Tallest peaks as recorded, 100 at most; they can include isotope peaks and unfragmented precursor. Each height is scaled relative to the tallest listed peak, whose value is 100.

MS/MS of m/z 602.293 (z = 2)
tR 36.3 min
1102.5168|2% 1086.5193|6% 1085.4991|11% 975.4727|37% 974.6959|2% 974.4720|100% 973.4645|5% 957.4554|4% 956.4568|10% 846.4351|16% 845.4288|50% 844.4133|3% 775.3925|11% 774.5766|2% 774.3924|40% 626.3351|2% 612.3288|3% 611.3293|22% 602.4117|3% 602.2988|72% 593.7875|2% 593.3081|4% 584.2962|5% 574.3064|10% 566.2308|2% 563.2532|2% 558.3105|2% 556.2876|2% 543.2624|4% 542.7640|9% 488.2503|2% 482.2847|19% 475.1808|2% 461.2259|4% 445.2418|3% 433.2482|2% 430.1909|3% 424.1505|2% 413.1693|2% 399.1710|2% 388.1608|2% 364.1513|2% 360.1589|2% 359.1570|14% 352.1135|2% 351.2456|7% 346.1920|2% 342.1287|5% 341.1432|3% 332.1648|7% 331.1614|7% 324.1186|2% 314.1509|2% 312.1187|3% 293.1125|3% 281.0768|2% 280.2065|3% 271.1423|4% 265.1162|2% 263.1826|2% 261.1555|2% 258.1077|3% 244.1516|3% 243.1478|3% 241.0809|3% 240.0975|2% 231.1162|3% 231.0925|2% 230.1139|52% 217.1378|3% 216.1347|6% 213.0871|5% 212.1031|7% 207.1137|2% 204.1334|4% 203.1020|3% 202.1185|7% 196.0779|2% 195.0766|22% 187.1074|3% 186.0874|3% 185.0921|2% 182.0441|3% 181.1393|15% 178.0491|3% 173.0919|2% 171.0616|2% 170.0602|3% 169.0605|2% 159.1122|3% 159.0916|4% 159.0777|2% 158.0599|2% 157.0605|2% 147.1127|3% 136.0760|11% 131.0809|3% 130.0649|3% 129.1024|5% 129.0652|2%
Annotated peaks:
* 136.0760 = imm Y
* 181.1393 = y(1)
* 202.1185 = a(2)
* 212.1031 = b(2)-H2O
* 213.0871 = b(2)-NH3
* 230.1139 = b(2)
* 231.1162 = b(2) isotope
* 240.0975 = int QE-H2O
* 258.1077 = int QE
* 263.1826 = y(2)-NH3
* 265.1162 = int YE-CO
* 280.2065 = y(2)
* 293.1125 = int YE
* 331.1614 = a(3)
* 341.1432 = b(3)-H2O
* 342.1287 = b(3)-NH3
* 351.2456 = y(3)
* 359.1570 = b(3)
* 360.1589 = b(3) isotope
* 364.1513 = int EAY
* 413.1693 = b(4)-NH3
* 430.1909 = b(4)
* 482.2847 = y(4)
* 542.7640 = y(9)-H2O 2+
* 543.2624 = y(9)-H2O 2+ isotope
* 611.3293 = y(5)
* 612.3288 = y(5) isotope
* 774.3924 = y(6)
* 775.3925 = y(6) isotope
* 845.4288 = y(7)
* 846.4351 = y(7) isotope
* 956.4568 = y(8)-H2O
* 957.4554 = y(8)-H2O isotope
* 974.4720 = y(8)
* 975.4727 = y(8) isotope
* 1085.4991 = y(9)-NH3
Potential peptides: {"TQEAYEMAVR(+6)": "secure"}
Explained intensity: 65%
Bonds covered: 8 of 9
Protein: Pseudouridylate synthase TRUB2, mitochondrial (TRUB2, O95900)
Position in protein: 186-195
Protein's organism: Homo sapiens
Precursor neutral mass: 1202.571 Da
Residues the ladder does not order: T1-Q2

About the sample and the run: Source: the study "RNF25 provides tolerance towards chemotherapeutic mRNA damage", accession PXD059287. The origin of the sample is Homo sapiens. Sample conditions: strain: HAP1; material: cells; dose: 5 µM; time: 4 hours; extract: diGly (ubiquitin remnant) peptide enrichment. Protease: trypsin. Instrument used: Q Exactive Plus. Fragmentation used: HCD.